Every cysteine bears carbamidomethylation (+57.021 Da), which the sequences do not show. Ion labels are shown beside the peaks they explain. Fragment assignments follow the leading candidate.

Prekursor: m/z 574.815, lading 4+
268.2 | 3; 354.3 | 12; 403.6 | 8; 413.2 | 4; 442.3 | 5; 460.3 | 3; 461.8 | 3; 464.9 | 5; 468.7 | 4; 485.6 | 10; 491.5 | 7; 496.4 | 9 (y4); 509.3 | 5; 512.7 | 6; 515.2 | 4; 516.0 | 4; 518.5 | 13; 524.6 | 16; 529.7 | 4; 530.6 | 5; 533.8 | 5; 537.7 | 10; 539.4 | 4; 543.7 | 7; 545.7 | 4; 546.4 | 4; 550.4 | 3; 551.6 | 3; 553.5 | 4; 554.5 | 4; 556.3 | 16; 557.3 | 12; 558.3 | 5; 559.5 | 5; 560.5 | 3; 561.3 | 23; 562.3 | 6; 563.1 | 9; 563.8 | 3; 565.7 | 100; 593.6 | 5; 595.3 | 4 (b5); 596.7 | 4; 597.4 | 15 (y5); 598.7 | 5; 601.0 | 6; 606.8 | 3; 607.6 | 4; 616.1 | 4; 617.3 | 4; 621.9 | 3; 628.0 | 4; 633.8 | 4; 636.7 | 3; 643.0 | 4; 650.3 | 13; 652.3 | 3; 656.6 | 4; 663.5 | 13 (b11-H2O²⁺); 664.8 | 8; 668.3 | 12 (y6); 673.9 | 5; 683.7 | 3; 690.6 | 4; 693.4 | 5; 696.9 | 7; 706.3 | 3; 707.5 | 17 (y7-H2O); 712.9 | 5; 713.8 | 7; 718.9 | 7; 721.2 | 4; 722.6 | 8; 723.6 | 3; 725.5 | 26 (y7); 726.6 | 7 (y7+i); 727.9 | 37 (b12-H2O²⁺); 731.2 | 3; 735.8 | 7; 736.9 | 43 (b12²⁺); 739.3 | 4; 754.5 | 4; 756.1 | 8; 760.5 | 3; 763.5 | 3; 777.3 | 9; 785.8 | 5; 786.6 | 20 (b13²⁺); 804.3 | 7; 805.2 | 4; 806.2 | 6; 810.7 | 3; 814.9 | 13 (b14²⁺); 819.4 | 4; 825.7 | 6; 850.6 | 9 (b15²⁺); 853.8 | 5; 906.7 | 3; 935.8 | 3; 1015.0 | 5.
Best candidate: EEAEK(+8.01)LK(+8.01)EQLEEVGATVEIK(+8.01) [tentative] / EEAEK(+8.01)LK(+8.01)EQLEEVGATVELK(+8.01) [tentative]
The I/L forms fit the peaks equally well.
Precursor neutral mass: 2295.231 Da

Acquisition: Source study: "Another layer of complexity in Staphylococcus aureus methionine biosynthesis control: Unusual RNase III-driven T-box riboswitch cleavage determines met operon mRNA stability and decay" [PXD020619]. The sample material stems from Staphylococcus aureus subsp. aureus str. Newman. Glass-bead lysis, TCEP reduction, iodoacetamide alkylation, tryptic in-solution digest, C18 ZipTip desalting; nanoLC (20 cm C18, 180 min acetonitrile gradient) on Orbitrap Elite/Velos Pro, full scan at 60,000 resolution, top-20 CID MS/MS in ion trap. Cleaved with trypsin. MS2 fragmentation method: CID. Low-resolution MS/MS; allow 0.5 m/z on fragment masses.